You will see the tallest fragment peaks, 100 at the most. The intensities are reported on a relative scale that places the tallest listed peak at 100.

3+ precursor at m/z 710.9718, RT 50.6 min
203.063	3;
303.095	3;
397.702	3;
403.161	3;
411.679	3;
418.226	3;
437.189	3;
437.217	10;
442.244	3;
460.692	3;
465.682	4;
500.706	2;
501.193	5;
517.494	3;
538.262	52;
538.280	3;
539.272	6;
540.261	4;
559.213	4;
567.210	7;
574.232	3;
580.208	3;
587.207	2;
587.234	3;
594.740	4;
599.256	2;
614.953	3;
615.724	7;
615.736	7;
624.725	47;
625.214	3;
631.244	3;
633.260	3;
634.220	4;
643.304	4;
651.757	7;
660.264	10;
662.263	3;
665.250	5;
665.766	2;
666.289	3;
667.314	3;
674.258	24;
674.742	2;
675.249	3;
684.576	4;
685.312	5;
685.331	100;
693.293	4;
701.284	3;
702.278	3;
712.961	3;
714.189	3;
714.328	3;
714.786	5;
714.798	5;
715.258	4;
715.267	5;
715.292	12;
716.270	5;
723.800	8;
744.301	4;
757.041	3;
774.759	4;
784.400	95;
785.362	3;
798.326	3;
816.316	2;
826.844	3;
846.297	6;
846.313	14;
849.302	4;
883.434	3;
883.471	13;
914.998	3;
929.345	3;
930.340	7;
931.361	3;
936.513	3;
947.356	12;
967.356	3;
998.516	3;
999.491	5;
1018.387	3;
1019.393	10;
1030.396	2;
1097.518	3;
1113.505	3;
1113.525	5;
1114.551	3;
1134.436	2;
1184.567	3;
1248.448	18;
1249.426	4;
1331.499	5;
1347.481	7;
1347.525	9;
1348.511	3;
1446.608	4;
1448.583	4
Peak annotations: 437.217 -> y3+ +FDR | 538.262 -> y4+ +T | 685.331 -> y5+ +F | 784.400 -> y6+ +V | 883.471 -> y7+ +V | 442.244 -> y7++ | 1113.525 -> y9+ +DD | 1184.567 -> y10+ +A | 643.304 -> y11++ +T | 715.267 -> b6+ | 846.313 -> b7+ +M | 947.356 -> b8+ +T | 1018.387 -> b9+ +A | 567.210 -> b10++ +D | 1248.448 -> b11+ +D | 624.725 -> b11++ | 1347.525 -> b12+ +V | 674.258 -> b12++ | 1446.608 -> b13+ +V | 723.800 -> b13++ | 667.314 -> y5-H2O+ | 929.345 -> b8-H2O+ | 615.724 -> b11-H2O++ | 665.250 -> b12-H2O++ | 714.786 -> b13-H2O++
Putative IDs:
1) FHDGEEMTADDVVFTFDR, probability 99%
Mods: none; Monoisotopic mass: 2129.9000 Da; Bonds covered: 10 of 17; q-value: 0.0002; Protein's organism: Candidatus Lokiarchaeum; Measured neutral mass: 2129.894 Da

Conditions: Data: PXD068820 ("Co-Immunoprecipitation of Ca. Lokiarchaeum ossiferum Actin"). The sample originates from Candidatus Lokiarchaeum ossiferum. Sample details: material: formaldehyde-crosslinked cell lysate; treatment: anti-Lokiactin antibody pull-down; extract: immunoprecipitation, on-bead digest. Proteins were subjected to digestion with trypsin. Analysis was carried out on timsTOF HT.